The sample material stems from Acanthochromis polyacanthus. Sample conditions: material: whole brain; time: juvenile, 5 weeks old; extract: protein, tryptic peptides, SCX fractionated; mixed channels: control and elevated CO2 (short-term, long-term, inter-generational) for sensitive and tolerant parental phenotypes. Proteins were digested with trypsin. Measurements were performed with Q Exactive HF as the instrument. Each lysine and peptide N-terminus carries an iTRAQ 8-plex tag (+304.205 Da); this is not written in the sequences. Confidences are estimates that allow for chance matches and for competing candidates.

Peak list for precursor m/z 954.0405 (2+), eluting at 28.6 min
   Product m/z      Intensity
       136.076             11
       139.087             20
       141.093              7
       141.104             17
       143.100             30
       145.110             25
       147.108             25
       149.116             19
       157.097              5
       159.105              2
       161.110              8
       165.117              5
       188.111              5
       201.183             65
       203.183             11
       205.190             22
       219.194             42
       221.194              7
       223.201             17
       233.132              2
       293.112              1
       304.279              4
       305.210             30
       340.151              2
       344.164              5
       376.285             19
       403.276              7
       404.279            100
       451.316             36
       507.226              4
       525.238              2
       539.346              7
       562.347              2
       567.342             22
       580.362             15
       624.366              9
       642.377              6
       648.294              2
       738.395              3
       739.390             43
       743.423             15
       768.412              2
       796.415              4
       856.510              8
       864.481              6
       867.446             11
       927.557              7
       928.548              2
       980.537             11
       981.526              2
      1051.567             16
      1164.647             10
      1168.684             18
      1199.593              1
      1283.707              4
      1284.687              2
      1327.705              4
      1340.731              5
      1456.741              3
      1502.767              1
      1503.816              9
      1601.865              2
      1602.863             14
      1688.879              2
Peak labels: y1 +K at 451.316; y2 +E at 580.362; y3 +Y at 743.423; y4 +L at 856.510; y5 +A at 927.557; y8 +GAL at 1168.684; y9 +N[Deamidated] at 1283.707; y10 +G at 1340.731; y11 +Y at 1503.816; b1 +V at 404.279; b2 +Y at 567.342; b3 +G at 624.366; b4 +N[Deamidated] at 739.390; b5 +G at 796.415; b6 +A at 867.446; b7 +L at 980.537; b8 +A at 1051.567; b9 +L at 1164.647; b10 +Y at 1327.705; b11 +E at 1456.741; y2-H2O at 562.347; a1 at 376.285; a2 at 539.346; a5 at 768.412; int YE at 293.112; Imm-Y at 136.076; intact tag at 305.210
ID: VYGN[Deamidated]GALALYEK - firm, 99%
Chemical formula: C74[13C]14H139N19[15N]2O25
Calculated mass: 1906.0661 Da
Explained intensity: 51%
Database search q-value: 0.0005
Source protein: ATP synthase subunit gamma (A0A3Q1FEA9)
Species: Acanthochromis polyacanthus